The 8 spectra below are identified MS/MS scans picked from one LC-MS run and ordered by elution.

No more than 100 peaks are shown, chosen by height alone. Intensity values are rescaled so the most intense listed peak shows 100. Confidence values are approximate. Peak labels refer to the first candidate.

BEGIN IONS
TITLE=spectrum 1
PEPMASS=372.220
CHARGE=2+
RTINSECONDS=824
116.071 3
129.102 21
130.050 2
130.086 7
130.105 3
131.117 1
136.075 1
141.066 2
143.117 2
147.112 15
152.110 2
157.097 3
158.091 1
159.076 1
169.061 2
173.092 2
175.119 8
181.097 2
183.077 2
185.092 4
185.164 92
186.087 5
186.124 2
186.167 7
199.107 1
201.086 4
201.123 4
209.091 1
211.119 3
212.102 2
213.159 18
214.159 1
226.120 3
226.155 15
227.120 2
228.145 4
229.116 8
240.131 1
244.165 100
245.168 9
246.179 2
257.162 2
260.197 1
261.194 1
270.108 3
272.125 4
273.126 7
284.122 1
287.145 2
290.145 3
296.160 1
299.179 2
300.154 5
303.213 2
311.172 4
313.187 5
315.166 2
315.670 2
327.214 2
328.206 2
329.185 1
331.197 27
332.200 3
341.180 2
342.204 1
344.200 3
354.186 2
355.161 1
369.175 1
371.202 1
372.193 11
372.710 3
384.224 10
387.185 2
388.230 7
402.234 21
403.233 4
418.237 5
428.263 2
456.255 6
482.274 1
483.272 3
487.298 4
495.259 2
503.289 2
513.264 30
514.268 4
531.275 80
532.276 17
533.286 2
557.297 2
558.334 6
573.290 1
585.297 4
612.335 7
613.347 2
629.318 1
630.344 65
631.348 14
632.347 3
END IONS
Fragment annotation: y1-H2O = 129.102, y1-NH3 = 130.086, y1-H2O+i = 130.105, int(AS-H2O) = 141.066, y1 = 147.112, int(SP-CO) = 157.097, int(AS) = 159.076, int(EA-CO) = 173.092, int(EA-H2O) = 183.077, int(SP) = 185.092, a2 = 185.164, a2+i = 186.167, int(EA) = 201.086, int(VE-CO) = 201.123, b2 = 213.159, y2-H2O = 226.155, int(VE) = 229.116, y2 = 244.165, y2+i = 245.168, int(VEA) = 300.154, y3-H2O = 313.187, y3 = 331.197, y3+i = 332.200, b3 = 342.204, y4-H2O = 384.224, int(VEAS) = 387.185, y4 = 402.234, y5-H2O = 513.264, y5-H2O+i = 514.268, y5 = 531.275, y5+i = 532.276, y6-H2O = 612.335, y6 = 630.344, y6+i = 631.348, y6+2i = 632.347
Assignment: IVEASPK
Reliability: 0.90
PTMs: none; Observed mass: 742.425 Da; Order not fixed by the main ion series: none

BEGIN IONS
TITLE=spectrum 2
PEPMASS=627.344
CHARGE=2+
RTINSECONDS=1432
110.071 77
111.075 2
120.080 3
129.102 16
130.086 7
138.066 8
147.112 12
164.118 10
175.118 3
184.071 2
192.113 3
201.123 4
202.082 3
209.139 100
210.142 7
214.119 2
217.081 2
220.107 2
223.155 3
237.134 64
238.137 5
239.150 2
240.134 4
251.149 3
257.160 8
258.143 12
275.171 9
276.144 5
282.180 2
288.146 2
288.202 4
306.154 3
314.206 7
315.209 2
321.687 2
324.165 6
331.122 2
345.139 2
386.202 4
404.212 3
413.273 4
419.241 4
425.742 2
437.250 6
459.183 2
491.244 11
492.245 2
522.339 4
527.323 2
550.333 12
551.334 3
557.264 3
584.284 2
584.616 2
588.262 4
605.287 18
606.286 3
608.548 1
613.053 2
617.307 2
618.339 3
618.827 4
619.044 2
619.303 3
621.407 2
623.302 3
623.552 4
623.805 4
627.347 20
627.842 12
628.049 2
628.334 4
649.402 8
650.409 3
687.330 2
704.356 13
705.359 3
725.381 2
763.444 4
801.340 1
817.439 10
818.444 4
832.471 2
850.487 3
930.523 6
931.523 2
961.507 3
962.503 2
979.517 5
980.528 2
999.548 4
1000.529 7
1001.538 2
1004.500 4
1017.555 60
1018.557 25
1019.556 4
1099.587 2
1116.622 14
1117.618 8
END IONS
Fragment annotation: immonium H = 110.071, immonium H+i = 111.075, y1-H2O = 129.102, y1-NH3 = 130.086, y1 = 147.112, int(NS-H2O) = 184.071, int(SL) = 201.123, int(NS) = 202.082, a2 = 209.139, a2+i = 210.142, int(VN) = 214.119, int(SE) = 217.081, b2 = 237.134, b2+i = 238.137, y2-H2O = 257.160, y2-NH3 = 258.143, y2 = 275.171, b3-H2O = 306.154, int(SLL) = 314.206, int(SLL)+i = 315.209, b3 = 324.165, int(NSE) = 331.122, int(SEQ) = 345.139, y3-H2O = 386.202, y3 = 404.212, int(VSLL) = 413.273, b4-H2O = 419.241, b8²⁺ = 425.742, b4 = 437.250, int(NSEQ) = 459.183, y4 = 491.244, y4+i = 492.245, a5 = 522.339, b5 = 550.333, b5+i = 551.334, y5-NH3 = 588.262, y5 = 605.287, y5+i = 606.286, prec-H2O²⁺ = 618.339, prec-NH3²⁺ = 618.827, a6 = 621.407, prec²⁺ = 627.347, b6 = 649.402, b6+i = 650.409, y6-NH3 = 687.330, y6 = 704.356, y6+i = 705.359, b7 = 763.444, y7 = 817.439, y7+i = 818.444, b8-H2O = 832.471, y8 = 930.523, y8+i = 931.523, b9-H2O = 961.507, b9-H2O+i = 962.503, b9 = 979.517, b9+i = 980.528, y9-H2O = 999.548, y9-NH3 = 1000.529, y9-NH3+i = 1001.538, y9 = 1017.555, y9+i = 1018.557, y9+2i = 1019.556, y10-NH3 = 1099.587, y10 = 1116.622, y10+i = 1117.618
Assignment: HVSLLVNSEQK
Reliability: 0.99
PTMs: none; Observed mass: 1252.673 Da; Order not fixed by the main ion series: none

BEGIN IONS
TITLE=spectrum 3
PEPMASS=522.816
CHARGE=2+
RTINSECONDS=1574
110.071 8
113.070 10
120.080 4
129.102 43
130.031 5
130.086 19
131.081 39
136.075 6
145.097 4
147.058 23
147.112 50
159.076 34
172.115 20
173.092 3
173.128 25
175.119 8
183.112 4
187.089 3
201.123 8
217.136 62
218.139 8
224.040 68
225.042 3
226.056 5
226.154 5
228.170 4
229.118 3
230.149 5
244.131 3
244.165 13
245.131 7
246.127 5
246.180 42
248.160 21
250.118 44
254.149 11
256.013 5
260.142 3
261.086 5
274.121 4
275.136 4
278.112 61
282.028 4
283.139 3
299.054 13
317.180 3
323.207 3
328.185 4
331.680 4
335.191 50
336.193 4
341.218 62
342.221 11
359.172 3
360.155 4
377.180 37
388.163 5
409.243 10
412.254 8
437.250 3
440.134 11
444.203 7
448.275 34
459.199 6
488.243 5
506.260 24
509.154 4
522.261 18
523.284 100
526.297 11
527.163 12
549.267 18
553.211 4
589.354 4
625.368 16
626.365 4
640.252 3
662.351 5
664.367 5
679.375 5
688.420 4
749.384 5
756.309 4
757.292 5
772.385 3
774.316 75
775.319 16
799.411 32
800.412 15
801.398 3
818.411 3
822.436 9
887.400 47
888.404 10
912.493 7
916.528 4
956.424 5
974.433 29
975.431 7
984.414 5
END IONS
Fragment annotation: y1-H2O = 129.102, y1-NH3 = 130.086, y1 = 147.112, y2-H2O = 230.149, b2 = 244.131, y2 = 248.160, y5 = 589.354, y6 = 688.420, y8 = 916.528
Assignment: KDIVVEITK
Reliability: 0.90
PTMs: none; Observed mass: 1043.617 Da; Order not fixed by the main ion series: V5-I7

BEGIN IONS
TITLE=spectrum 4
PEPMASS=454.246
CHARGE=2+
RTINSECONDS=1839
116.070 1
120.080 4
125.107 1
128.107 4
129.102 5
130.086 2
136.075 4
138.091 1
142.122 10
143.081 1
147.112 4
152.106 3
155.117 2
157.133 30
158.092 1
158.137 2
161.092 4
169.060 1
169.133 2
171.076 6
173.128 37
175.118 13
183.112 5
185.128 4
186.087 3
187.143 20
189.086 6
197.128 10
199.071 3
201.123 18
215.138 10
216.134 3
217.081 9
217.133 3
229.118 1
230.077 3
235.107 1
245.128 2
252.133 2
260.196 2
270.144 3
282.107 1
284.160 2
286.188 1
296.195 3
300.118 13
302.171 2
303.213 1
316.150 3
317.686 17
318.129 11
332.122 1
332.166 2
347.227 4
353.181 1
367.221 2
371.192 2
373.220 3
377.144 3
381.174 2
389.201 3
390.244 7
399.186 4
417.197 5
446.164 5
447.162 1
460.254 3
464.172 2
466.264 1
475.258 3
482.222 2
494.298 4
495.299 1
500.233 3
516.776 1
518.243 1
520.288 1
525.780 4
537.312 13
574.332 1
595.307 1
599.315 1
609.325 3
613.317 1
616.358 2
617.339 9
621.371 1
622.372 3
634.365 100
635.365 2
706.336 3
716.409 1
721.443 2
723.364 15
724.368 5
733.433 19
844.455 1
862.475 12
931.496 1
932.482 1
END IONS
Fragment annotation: immonium F = 120.080, y1-H2O = 129.102, y1-NH3 = 130.086, y1 = 147.112, a2 = 157.133, a2+i = 158.137, b2 = 185.128, y2 = 260.196, y3 = 347.227, y6-H2O²⁺ = 353.181, y4 = 494.298, y4+i = 495.299, y5 = 609.325, y6-NH3 = 706.336, y6 = 723.364, y6+i = 724.368
Assignment: AINDFSIK
Reliability: 0.90
PTMs: none; Observed mass: 906.477 Da; Order not fixed by the main ion series: A1-I2

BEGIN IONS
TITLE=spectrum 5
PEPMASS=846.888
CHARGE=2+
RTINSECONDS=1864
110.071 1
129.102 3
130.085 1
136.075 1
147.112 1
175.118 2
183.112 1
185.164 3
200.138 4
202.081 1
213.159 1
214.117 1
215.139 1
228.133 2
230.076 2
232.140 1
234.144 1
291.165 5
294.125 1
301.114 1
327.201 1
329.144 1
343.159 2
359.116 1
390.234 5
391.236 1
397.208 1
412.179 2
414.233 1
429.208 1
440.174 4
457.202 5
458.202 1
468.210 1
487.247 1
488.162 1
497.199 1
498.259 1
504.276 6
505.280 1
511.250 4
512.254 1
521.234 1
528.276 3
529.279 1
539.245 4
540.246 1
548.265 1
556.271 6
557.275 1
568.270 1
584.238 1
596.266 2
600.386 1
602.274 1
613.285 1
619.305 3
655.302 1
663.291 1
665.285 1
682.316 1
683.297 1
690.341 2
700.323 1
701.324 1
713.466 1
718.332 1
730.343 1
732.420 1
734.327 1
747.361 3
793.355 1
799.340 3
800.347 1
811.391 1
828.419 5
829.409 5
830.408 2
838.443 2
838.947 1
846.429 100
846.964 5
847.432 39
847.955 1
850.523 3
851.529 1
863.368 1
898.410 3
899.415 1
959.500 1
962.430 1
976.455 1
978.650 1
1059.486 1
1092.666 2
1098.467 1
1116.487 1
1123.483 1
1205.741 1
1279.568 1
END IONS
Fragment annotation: y1-H2O = 129.102, y1-NH3 = 130.085, y1 = 147.112, a2 = 200.138, b2 = 228.133, b3 = 343.159, a4 = 429.208, b4-NH3 = 440.174, b4 = 457.202, b4+i = 458.202, y5 = 548.265, y6 = 663.291, y7 = 734.327, y8 = 863.368, y9 = 976.455, y10-CH4SO = 1059.486, y10 = 1123.483
Assignment: NIDNIM(+15.99)IEADGTENK
Reliability: 0.99
PTMs: oxidation on M6; Observed mass: 1691.761 Da; Order not fixed by the main ion series: N1-I2, G11-N14

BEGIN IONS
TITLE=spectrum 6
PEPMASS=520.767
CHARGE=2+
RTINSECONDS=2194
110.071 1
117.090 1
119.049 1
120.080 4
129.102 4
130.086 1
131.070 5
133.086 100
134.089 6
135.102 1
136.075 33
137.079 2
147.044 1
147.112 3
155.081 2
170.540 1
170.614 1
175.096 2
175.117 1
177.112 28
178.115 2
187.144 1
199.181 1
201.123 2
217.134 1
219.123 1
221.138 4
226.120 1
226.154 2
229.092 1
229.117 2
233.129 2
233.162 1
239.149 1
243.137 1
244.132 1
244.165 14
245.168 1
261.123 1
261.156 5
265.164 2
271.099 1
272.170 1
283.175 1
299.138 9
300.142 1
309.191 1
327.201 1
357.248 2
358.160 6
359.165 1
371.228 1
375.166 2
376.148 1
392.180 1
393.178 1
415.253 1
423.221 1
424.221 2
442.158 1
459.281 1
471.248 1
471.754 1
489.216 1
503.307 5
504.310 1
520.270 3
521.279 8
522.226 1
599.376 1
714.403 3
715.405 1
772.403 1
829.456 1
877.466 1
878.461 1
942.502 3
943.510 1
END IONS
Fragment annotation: y1-H2O = 129.102, y1-NH3 = 130.086, immonium Y = 136.075, immonium Y+i = 137.079, y1 = 147.112, y2-H2O = 226.154, y2 = 244.165, y2+i = 245.168, a2 = 299.138, a2+i = 300.142, y3 = 357.248, int(DLE) = 358.160, int(DLE)+i = 359.165, int(YDL) = 392.180, b3 = 442.158, y5 = 599.376, y6 = 714.403, y6+i = 715.405, y7 = 877.466, y7+i = 878.461
Assignment: YYDLEIPK
Reliability: 0.99
PTMs: none; Observed mass: 1039.519 Da; Order not fixed by the main ion series: L4-E5

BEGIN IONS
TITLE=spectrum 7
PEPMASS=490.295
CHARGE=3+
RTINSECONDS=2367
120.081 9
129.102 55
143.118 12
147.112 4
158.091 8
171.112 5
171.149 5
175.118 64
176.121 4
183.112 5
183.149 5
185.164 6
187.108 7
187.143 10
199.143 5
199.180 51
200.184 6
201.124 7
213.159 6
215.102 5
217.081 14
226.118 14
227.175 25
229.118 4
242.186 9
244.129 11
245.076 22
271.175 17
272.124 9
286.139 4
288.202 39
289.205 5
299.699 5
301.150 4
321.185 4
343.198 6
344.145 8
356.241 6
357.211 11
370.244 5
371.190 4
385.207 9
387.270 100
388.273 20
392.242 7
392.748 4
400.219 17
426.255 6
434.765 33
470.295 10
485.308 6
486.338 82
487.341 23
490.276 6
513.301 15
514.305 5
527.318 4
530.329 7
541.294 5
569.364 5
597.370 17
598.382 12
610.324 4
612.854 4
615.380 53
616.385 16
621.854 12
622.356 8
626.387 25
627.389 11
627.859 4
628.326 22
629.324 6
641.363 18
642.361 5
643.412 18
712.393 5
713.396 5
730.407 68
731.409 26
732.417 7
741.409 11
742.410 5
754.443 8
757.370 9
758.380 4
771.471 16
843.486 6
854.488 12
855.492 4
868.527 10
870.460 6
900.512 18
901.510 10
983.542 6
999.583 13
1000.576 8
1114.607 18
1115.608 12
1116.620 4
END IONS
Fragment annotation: int(GL-CO) = 143.118, y1-NH3 = 158.091, int(GL) = 171.112, int(VV-CO) = 171.149, y1 = 175.118, y1+i = 176.121, int(VL-CO) = 185.164, int(DV-CO) = 187.108, int(VV) = 199.143, a2 = 199.180, a2+i = 200.184, int(LD-CO) = 201.124, int(VL) = 213.159, int(DV) = 215.102, int(DE-CO) = 217.081, b2 = 227.175, int(LD) = 229.118, int(LK) = 242.186, int(KD) = 244.129, int(DE) = 245.076, y2-NH3 = 271.175, int(DVG) = 272.124, int(GLD) = 286.139, y2 = 288.202, y2+i = 289.205, int(KDV) = 343.198, int(DEV) = 344.145, int(LKD) = 357.211, int(DVGL) = 385.207, y3 = 387.270, y3+i = 388.273, int(KDVG) = 400.219, b4 = 470.295, y4 = 486.338, y4+i = 487.341, b5 = 569.364, y5-H2O = 597.370, y11-H2O²⁺ = 612.854, y5 = 615.380, y5+i = 616.385, y11²⁺ = 621.854, y11²⁺+i = 622.356, b6 = 626.387, b6+i = 627.389, y6-H2O = 712.393, y6-H2O+i = 713.396, y6 = 730.407, y6+i = 731.409, y6+2i = 732.417, y7 = 843.486, b8 = 854.488, b8+i = 855.492, y8 = 900.512, y8+i = 901.510, b9 = 983.542, y9 = 999.583, y10 = 1114.607, y10+i = 1115.608, y10+2i = 1116.620
Assignment: ILKDVGLDEVVLR
Reliability: 0.99
PTMs: none; Observed mass: 1467.863 Da; Order not fixed by the main ion series: none

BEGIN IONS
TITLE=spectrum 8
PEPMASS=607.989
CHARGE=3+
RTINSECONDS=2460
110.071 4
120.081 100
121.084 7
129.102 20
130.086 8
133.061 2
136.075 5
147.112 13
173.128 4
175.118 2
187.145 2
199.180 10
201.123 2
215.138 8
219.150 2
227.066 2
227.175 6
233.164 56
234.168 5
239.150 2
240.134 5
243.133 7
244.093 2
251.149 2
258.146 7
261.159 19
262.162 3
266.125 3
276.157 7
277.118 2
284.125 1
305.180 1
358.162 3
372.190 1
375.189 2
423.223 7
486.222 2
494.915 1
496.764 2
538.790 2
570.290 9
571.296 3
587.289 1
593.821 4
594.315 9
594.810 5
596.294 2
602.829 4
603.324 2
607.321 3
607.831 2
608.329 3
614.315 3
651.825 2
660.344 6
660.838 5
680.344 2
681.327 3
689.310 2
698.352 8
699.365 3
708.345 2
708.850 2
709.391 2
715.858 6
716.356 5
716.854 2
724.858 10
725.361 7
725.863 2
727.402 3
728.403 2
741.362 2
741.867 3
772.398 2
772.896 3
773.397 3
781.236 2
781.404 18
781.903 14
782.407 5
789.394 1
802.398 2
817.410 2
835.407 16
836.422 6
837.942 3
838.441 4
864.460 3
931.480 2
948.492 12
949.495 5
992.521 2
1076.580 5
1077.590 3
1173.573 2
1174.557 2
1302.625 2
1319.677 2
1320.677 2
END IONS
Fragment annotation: immonium H = 110.071, immonium F = 120.081, immonium F+i = 121.084, y1-H2O = 129.102, y1-NH3 = 130.086, y1 = 147.112, int(LL-CO) = 199.180, int(LE-CO) = 215.138, int(LL) = 227.175, a2 = 233.164, a2+i = 234.168, int(LE) = 243.133, int(DQ) = 244.093, int(IH) = 251.149, y2-H2O = 258.146, b2 = 261.159, b2+i = 262.162, int(HQ) = 266.125, y2 = 276.157, int(FE) = 277.118, int(LED) = 358.162, int(DQK) = 372.190, y3 = 423.223, int(LEDQ) = 486.222, y8²⁺ = 538.790, y4 = 570.290, y4+i = 571.296, y9-H2O²⁺ = 593.821, y9-NH3²⁺ = 594.315, y9²⁺ = 602.829, y10-NH3²⁺ = 651.825, y10²⁺ = 660.344, y5-H2O = 680.344, y5-NH3 = 681.327, y5 = 698.352, y11-H2O²⁺ = 715.858, y11-H2O²⁺+i = 716.356, y11-H2O²⁺+2i = 716.854, y11²⁺ = 724.858, y11²⁺+i = 725.361, y11²⁺+2i = 725.863, y12-H2O²⁺ = 772.398, y12-NH3²⁺ = 772.896, y12-NH3²⁺+i = 773.397, y12²⁺ = 781.404, y12²⁺+i = 781.903, y12²⁺+2i = 782.407, y6-H2O = 817.410, y6 = 835.407, y13²⁺ = 837.942, b13²⁺ = 838.441, y7-NH3 = 931.480, y7 = 948.492, y7+i = 949.495, y8 = 1076.580, y8+i = 1077.590, y10-NH3 = 1302.625, y10 = 1319.677, y10+i = 1320.677
Assignment: FLLEDQKIHQFFEK
Reliability: 0.99
PTMs: none; Observed mass: 1820.945 Da; Order not fixed by the main ion series: none

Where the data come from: Digestion of the proteins employed trypsin. The peptide ions were fragmented by HCD; the mass spectrometer was Orbitrap Exploris 480.